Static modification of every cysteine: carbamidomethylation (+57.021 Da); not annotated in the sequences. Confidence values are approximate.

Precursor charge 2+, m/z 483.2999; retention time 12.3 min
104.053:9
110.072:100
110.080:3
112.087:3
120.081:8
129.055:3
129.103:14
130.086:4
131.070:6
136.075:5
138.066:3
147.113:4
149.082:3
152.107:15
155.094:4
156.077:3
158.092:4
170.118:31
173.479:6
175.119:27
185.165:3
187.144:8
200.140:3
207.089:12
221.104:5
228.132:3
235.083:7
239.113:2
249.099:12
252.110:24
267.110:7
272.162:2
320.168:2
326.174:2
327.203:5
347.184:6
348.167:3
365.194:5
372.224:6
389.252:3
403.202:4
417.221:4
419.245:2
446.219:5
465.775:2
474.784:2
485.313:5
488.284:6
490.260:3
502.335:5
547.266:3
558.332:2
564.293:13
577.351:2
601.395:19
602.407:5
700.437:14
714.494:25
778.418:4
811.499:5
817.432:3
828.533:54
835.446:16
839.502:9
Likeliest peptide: HNIVLK[hydroxyisobutyryl]R [highly likely, 90%]
Mods: hydroxyisobutyrylation on K6 | Chemical formula: C43H76N14O11 | Precursor error: +3.6 ppm | Intensity explained: 50% | From protein: BDNF/NT-3 growth factors receptor (Ntrk2, P15209) | Protein's organism: Mus musculus | Neutral mass: 964.585 Da | Stretches of unproven order: none
Annotated peaks: imm H at 110.072 | imm R-17 at 112.087 | y1-17 at 158.092 | y1 at 175.119 | b2-17 at 235.083 | b2 at 252.110 | internal-NIV at 327.203 | b3-18 at 347.184 | b3-17 at 348.167 | b3 at 365.194 | y2-17 at 372.224 | y2 at 389.252 | p-17(2+) at 474.784 | y3-17 at 485.313 | y3 at 502.335 | b5 at 577.351 | y5 at 714.494 | y6-17 at 811.499 | y6 at 828.533

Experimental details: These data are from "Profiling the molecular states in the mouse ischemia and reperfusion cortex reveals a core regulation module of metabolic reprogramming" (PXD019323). Source species: Mus musculus. Brain tissue lysed in 8 M urea, reduced, alkylated, trypsin digested; lactylpeptides enriched with pan anti-lactyllysine antibody beads; nanoLC (EASY-nLC 1000, 15 cm C18) on Q Exactive Plus, DDA top 12. Protein digestion was performed with trypsin. The measurements used Q Exactive Plus as the mass spectrometer and HCD for fragmentation.